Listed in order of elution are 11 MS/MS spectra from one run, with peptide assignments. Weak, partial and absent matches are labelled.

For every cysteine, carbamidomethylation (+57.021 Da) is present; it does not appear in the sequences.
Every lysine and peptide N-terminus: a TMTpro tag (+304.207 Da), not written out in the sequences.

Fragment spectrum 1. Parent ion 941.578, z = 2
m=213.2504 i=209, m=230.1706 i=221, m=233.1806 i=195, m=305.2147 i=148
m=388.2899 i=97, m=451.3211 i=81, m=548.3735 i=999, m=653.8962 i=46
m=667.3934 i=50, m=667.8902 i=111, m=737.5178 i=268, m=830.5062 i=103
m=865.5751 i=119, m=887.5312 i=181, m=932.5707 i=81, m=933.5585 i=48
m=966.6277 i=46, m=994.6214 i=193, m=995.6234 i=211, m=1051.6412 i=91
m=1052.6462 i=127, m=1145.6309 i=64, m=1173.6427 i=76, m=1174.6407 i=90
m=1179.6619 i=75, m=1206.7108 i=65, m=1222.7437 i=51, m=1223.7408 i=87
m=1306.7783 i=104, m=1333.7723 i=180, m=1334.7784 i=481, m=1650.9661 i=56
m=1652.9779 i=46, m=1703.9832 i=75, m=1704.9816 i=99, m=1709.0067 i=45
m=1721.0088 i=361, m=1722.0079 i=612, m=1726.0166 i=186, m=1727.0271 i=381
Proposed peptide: KQEGPGQPK as its M+1 isotope
Reliability: 99%
Molecular formula: C65[13C]21H144N16[15N]6O23 | Matched intensity: 50% | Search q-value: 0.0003
Annotated peaks: 548.3735 y2; 1334.7784 b7 13C; 737.5178 b1; 995.6234 b3 13C; 994.6214 b3; 887.5312 y6; 1333.7723 b7; 305.2147 cleaved tag; 1052.6462 b4 13C; 865.5751 b2; 667.8902 b7 2+ 13C; 830.5062 y5; 1051.6412 b4; 451.3211 y1; 667.3934 b7 2+; 966.6277 a3

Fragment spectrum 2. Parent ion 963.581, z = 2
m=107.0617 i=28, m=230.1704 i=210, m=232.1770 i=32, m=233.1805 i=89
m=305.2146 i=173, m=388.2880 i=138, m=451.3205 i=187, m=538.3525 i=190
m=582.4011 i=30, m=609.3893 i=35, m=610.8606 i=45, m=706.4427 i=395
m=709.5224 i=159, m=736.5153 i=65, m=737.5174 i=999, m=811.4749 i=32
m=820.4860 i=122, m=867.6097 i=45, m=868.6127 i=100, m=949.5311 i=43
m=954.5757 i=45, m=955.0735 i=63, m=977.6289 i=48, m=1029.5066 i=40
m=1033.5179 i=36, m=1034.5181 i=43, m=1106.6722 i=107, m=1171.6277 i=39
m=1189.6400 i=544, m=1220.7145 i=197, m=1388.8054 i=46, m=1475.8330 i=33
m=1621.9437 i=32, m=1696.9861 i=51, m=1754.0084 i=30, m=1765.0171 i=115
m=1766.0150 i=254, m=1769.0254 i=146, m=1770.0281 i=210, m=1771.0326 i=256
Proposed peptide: KPE[+14.0157]ENPASK
Reliability: 90%
Molecular formula: C67[13C]21H147N15[15N]6O25 | Matched intensity: 64% | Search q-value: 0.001
Annotated peaks: 737.5174 b1; 1189.6400 y8; 706.4427 y4; 1220.7145 b5; 538.3525 y2; 451.3205 y1; 305.2146 cleaved tag; 709.5224 a1; 820.4860 y5; 1106.6722 b4; 955.0735 p-NH3 2+; 977.6289 b3; 1388.8054 b7; 954.5757 p-H2O 2+; 610.8606 b5 2+; 949.5311 y6; 1171.6277 y8-H2O; 609.3893 y3; 1475.8330 b8

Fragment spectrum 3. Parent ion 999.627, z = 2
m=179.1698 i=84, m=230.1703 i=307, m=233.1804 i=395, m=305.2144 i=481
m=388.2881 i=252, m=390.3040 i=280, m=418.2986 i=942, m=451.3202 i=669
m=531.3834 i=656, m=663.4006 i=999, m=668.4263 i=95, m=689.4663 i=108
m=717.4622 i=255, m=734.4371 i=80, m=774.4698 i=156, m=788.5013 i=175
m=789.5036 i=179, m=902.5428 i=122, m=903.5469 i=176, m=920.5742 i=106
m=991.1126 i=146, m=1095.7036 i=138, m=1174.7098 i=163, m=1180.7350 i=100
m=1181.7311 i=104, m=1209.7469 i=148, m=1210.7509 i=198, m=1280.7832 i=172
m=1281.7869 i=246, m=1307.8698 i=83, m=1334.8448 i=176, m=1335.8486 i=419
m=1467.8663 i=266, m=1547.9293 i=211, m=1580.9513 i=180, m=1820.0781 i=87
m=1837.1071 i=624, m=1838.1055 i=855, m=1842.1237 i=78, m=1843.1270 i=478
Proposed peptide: LLWANKPDK as its M+1 isotope
Reliability: 99%
Molecular formula: C75[13C]21H156N16[15N]6O22 | Matched intensity: 57% | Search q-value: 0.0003
Annotated peaks: 663.4006 y3; 418.2986 b1; 451.3202 y1; 531.3834 b2; 305.2144 cleaved tag; 1335.8486 b6 13C; 390.3040 a1; 717.4622 b3; 1281.7869 y6 13C; 1210.7509 y5 13C; 789.5036 b4 13C; 903.5469 b5 13C; 1334.8448 b6; 788.5013 b4; 1280.7832 y6; 1209.7469 y5; 1095.7036 y4; 902.5428 b5; 689.4663 a3

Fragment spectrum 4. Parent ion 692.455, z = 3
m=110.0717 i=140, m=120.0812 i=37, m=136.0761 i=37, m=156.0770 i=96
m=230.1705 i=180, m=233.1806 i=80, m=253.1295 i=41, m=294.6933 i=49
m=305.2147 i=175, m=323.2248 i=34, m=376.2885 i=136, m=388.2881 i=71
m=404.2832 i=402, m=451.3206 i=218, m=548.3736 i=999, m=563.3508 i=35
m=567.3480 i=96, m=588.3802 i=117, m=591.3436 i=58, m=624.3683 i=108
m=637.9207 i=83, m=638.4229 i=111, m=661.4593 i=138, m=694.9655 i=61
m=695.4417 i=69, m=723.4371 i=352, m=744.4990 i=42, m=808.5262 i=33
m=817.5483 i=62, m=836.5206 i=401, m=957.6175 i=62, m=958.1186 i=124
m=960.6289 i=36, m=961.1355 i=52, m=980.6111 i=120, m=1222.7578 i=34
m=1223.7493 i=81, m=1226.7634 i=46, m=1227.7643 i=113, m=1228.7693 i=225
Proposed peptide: no peptide assigned

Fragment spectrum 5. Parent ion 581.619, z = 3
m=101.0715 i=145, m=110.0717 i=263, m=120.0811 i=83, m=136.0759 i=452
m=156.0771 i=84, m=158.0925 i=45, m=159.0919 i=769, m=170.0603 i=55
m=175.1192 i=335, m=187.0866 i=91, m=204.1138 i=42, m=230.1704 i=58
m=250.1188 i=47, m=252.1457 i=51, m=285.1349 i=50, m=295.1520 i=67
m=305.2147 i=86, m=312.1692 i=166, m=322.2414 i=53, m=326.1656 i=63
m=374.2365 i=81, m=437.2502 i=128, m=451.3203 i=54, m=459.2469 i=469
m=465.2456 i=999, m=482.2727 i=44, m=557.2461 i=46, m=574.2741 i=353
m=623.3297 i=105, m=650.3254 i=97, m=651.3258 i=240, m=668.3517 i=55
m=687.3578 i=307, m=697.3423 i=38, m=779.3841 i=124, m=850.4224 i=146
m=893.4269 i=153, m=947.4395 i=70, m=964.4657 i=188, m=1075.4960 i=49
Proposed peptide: CWQNYLDFHR
Reliability: 99%
Molecular formula: C73[13C]7H112N20[15N]2O20S | Matched intensity: 84% | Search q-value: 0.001 | Specificity: one end was not made by the enzyme
Annotated peaks: 465.2456 b1; 159.0919 immonium W; 459.2469 y3; 136.0759 immonium Y; 574.2741 y4; 175.1192 y1; 687.3578 y5; 110.0717 immonium H; 651.3258 b2; 964.4657 y7; 893.4269 b4; 850.4224 y6; 101.0715 immonium Q; 437.2502 a1; 779.3841 b3; 623.3297 a2; 305.2147 cleaved tag; 120.0811 immonium F; 947.4395 y7-NH3; 295.1520 y2-NH3; 285.1349 internal FH; 1075.4960 y8-NH3; 557.2461 y4-NH3; 158.0925 y1-NH3

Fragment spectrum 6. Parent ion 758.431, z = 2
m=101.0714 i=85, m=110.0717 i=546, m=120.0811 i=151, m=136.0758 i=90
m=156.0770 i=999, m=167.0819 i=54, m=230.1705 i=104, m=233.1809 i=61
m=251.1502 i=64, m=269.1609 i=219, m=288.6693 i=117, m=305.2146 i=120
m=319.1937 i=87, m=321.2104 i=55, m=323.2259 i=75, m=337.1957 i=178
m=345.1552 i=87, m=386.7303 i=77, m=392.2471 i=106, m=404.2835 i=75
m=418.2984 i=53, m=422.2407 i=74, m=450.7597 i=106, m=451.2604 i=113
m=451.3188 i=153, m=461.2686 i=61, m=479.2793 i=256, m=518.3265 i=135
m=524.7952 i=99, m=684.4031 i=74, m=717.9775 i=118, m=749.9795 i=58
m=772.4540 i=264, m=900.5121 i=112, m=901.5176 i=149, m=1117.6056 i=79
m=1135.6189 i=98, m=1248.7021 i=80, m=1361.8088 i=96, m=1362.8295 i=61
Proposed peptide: SSPPVQFSLLH
Reliability: 99%
Molecular formula: C64[13C]7H111N15[15N]2O19 | Matched intensity: 55% | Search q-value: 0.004 | Specificity: one end was not made by the enzyme
Annotated peaks: 156.0770 y1; 110.0717 immonium H; 772.4540 b5; 479.2793 b2; 269.1609 y2; 120.0811 immonium F; 305.2146 cleaved tag; 900.5121 b6; 392.2471 b1; 101.0714 immonium Q; 422.2407 y7 2+; 251.1502 y2-H2O; 461.2686 b2-H2O

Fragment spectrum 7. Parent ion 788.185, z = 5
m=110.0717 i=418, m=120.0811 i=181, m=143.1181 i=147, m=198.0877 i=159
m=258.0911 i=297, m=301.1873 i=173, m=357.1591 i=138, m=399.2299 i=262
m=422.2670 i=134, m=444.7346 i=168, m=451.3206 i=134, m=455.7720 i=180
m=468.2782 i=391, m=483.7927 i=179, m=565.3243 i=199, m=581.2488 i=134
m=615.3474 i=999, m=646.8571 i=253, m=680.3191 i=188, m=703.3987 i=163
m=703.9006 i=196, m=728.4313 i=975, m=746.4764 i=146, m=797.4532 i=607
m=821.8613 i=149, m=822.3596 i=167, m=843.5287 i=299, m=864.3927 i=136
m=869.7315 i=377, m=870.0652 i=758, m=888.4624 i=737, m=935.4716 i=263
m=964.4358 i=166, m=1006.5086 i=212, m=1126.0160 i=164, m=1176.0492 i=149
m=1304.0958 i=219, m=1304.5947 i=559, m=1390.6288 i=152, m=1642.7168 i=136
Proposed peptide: YFLCLASGIPCVSHVWVHDSCHANQLQNYR as its M+1 isotope
Reliability: 90%
Molecular formula: C168[13C]7H260N48[15N]2O48S3 | Matched intensity: 68% | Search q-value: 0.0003
Annotated peaks: 615.3474 b2; 728.4313 b3; 870.0652 y21 3+ 13C; 888.4624 b4; 1304.5947 y21 2+ 13C; 110.0717 immonium H; 468.2782 b1; 869.7315 y21 3+; 258.0911 internal PC; 935.4716 y7; 1304.0958 y21 2+; 1006.5086 y8; 680.3191 internal PCVSHV; 120.0811 immonium F; 822.3596 y13 2+ 13C; 964.4358 y15 2+; 1126.0160 y18 2+; 1390.6288 y11; 821.8613 y13 2+; 357.1591 internal PCV; 1642.7168 y13; 581.2488 internal PCVSH

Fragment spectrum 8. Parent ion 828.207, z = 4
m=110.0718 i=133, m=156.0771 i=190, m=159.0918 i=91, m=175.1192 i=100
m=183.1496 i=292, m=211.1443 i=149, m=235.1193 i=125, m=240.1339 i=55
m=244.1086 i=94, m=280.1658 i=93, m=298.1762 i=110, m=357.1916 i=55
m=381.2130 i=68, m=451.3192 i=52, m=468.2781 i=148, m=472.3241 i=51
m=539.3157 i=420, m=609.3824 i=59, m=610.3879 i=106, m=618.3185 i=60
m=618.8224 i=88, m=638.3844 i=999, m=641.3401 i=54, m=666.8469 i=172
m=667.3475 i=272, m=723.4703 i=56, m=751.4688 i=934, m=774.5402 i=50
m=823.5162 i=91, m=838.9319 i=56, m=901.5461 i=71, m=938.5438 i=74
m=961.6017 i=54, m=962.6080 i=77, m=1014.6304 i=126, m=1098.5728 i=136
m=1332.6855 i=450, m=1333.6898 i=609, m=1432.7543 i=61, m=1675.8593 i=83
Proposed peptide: YAVIPLSTNSGLIGWVPHCDTLHALIR as its M+2 isotope
Reliability: 95%
Molecular formula: C145[13C]7H240N38[15N]2O40S | Matched intensity: 88% | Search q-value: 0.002
Annotated peaks: 638.3844 b3; 751.4688 b4; 1333.6898 y11 13C; 1332.6855 y11; 539.3157 b2; 183.1496 internal IP-CO; 667.3475 y11 2+ 13C; 666.8469 y11 2+; 211.1443 internal IP; 468.2781 b1; 1098.5728 y9; 110.0718 immonium H; 235.1193 internal PH; 298.1762 internal PLS; 610.3879 a3; 175.1192 y1; 244.1086 internal GW; 280.1658 internal PLS-H2O; 159.0918 immonium W; 823.5162 y7; 618.8224 y10 2+ 13C; 962.6080 b6 13C; 938.5438 y8; 618.3185 y10 2+; 609.3824 y5; 723.4703 a4; 357.1916 internal IGW; 961.6017 b6; 472.3241 y4

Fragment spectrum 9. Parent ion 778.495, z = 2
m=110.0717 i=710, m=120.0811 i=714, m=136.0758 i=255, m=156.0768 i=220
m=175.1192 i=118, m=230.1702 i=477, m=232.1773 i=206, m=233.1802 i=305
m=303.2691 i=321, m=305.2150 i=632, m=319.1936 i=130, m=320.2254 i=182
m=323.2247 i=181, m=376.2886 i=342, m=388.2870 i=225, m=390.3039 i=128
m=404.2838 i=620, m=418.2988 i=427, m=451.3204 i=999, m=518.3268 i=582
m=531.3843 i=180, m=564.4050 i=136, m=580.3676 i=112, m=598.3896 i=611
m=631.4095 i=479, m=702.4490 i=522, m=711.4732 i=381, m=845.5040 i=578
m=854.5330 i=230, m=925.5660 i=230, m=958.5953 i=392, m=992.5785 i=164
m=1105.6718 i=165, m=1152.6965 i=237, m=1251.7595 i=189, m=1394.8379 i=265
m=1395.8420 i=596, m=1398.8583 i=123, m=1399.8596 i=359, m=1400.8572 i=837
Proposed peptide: VNLAE[+14.0157]LFK
Reliability: 90%
Molecular formula: C61[13C]14H124N12[15N]4O18 | Matched intensity: 52% | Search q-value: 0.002
Annotated peaks: 451.3204 y1; 120.0811 immonium F; 305.2150 cleaved tag; 404.2838 b1; 598.3896 y2; 518.3268 b2; 845.5040 b5; 702.4490 b4; 631.4095 b3; 958.5953 b6; 711.4732 y3; 376.2886 a1; 1152.6965 y7; 925.5660 y5; 854.5330 y4

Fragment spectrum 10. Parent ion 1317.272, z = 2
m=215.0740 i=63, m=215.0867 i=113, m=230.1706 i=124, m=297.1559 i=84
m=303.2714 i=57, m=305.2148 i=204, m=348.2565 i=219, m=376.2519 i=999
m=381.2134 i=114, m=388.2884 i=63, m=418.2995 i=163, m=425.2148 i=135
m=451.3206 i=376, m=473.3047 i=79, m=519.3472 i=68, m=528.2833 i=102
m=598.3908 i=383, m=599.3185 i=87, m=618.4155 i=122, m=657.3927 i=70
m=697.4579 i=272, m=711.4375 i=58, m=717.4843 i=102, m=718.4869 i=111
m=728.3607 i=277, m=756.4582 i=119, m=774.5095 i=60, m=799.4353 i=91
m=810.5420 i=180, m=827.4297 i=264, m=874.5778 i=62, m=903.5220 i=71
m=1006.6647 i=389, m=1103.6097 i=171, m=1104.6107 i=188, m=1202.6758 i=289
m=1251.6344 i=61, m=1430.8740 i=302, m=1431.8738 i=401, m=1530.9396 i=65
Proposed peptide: APPSVFAEVPQAQPVLVFK as its M+1 isotope
Reliability: 70%
Other contenders: APPSVFAEVPQAQ[+0.9840]PVLVFK (15%); APPSVFAEVPQ[+0.9840]AQPVLVFK (10%)
Annotated peaks, assuming the first: 376.2519 b1; 1431.8738 y10 13C; 1006.6647 y6; 598.3908 y2; 451.3206 y1; 1430.8740 y10; 1202.6758 b9; 697.4579 y3; 348.2565 a1; 305.2148 cleaved tag; 1104.6107 b8 13C; 810.5420 y4; 1103.6097 b8; 425.2148 internal PQAQ; 756.4582 b5; 381.2134 internal PPSV; 528.2833 internal PPSVF; 599.3185 internal PPSVFA; 297.1559 internal PQA; 473.3047 b2; 903.5220 b6; 657.3927 b4

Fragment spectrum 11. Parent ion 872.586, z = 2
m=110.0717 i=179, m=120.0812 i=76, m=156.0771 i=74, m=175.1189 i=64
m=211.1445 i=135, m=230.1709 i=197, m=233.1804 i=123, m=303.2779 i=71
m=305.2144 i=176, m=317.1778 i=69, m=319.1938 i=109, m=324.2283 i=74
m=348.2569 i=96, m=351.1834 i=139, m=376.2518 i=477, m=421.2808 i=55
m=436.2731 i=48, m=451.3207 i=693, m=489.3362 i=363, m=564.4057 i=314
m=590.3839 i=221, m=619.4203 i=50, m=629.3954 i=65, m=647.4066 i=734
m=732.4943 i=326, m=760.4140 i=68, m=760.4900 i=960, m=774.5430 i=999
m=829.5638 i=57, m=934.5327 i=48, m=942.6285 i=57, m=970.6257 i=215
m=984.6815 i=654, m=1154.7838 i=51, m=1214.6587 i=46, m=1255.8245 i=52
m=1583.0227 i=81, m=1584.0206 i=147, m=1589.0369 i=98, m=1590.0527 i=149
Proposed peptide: ALTGIPLPLIK
Reliability: 99%
Molecular formula: C71[13C]14H148N14[15N]4O19 | Matched intensity: 79% | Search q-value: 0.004 | Specificity: one end was not made by the enzyme
Annotated peaks: 774.5430 y4; 760.4900 b5; 647.4066 b4; 451.3207 y1; 984.6815 y6; 376.2518 b1; 489.3362 b2; 732.4943 a5; 564.4057 y2; 590.3839 b3; 970.6257 b7; 305.2144 cleaved tag; 211.1445 internal IP; 348.2569 a1; 324.2283 internal IPL; 629.3954 b4-H2O; 942.6285 a7; 421.2808 internal IPLP; 1255.8245 y9; 1154.7838 y8; 619.4203 y9-H2O 2+

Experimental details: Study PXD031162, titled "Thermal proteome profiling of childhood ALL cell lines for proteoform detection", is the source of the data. The biological source of the sample is Homo sapiens. Sample details: material: cells; health: childhood B cell precursor acute lymphoblastic leukemia; extract: soluble protein after heat treatment; fraction: 55. Protease used: trypsin. Fragmentation was carried out by HCD, with Q Exactive HF as the instrument.